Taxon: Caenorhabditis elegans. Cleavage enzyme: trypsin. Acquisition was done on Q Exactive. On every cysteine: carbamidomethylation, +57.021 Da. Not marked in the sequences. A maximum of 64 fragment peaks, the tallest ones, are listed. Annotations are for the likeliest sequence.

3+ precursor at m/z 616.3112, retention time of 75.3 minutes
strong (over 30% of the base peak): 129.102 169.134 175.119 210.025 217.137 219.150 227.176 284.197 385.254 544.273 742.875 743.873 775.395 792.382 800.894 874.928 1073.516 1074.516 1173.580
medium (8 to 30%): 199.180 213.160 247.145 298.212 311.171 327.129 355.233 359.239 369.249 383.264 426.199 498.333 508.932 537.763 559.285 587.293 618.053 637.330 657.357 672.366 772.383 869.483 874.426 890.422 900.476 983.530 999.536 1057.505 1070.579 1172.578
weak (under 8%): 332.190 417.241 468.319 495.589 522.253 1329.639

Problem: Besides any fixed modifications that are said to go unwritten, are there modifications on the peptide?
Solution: No reportable modification.

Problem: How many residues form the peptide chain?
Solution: Residues: 17.

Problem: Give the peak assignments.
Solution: 129.10: y1-H2O, 219.15: a2, 247.15: b2, 327.13: internal-PDN, 332.19: y3, 544.27: y5, 657.36: y6, 743.87: y14 2+, 772.38: y7, 792.38: y15-NH3 2+, 800.89: y15 2+, 874.43: y16 2+, 874.93: y16 2+ isotope, 900.48: y8, 999.54: y9, 1070.58: y10

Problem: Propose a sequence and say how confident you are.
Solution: VFNSAEEAVKDIPDNAK (very high, 99%)

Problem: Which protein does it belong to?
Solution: Probable succinyl-CoA:3-ketoacid coenzyme A transferase, mitochondrial (C05C10.3, Q09450), residues 39 to 55.

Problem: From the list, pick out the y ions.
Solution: y3, y5, y6, y7, y8, y9, y10, y14, y15 and y16.

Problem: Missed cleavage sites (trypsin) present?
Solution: 1 missed, following K10.